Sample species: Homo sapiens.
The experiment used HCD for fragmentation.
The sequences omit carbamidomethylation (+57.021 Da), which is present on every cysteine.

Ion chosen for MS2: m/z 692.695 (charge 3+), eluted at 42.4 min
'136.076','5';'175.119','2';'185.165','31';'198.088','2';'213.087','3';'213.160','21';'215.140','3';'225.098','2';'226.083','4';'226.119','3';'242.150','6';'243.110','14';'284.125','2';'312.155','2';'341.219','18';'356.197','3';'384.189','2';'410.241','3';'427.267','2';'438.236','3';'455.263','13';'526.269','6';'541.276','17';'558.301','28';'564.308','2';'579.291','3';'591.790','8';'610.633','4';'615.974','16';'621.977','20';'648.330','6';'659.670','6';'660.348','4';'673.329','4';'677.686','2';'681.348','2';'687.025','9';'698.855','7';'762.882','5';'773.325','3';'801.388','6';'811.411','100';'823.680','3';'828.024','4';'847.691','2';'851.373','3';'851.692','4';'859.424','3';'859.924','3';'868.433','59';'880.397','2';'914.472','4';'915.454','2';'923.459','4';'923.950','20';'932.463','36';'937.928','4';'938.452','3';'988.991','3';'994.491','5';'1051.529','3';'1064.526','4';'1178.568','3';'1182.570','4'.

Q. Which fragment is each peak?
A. [(811.411, "y14^2"), (868.433, "y15^2"), (932.463, "y16^2"), (185.165, "a2"), (558.301, "y5"), (213.160, "b2"), (621.977, "y16^3"), (923.950, "y16-NH3^2"), (341.219, "b3"), (541.276, "y5-NH3"), (243.110, "internal QN"), (455.263, "b4"), (687.025, "p-NH3^3"), (591.790, "y10^2"), (698.855, "y12^2"), (242.150, "internal LQ"), (648.330, "y11^2"), (801.388, "y7"), (526.269, "y9^2"), (659.670, "y17^3"), (762.882, "y13^2"), (673.329, "y6"), (914.472, "y8"), (923.459, "y16-H2O^2"), (1182.570, "y10"), (215.140, "internal TI"), (1051.529, "y9"), (859.924, "y15-NH3^2"), (579.291, "y15^3"), (859.424, "y15-H2O^2"), (213.087, "internal DP"), (226.119, "internal PQ"), (438.236, "b4-NH3"), (175.119, "y1"), (427.267, "a4"), (384.189, "internal PASQ"), (284.125, "internal DPA")]

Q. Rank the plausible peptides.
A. VLQNPQTIMHIQDPASQR
Conf.: very high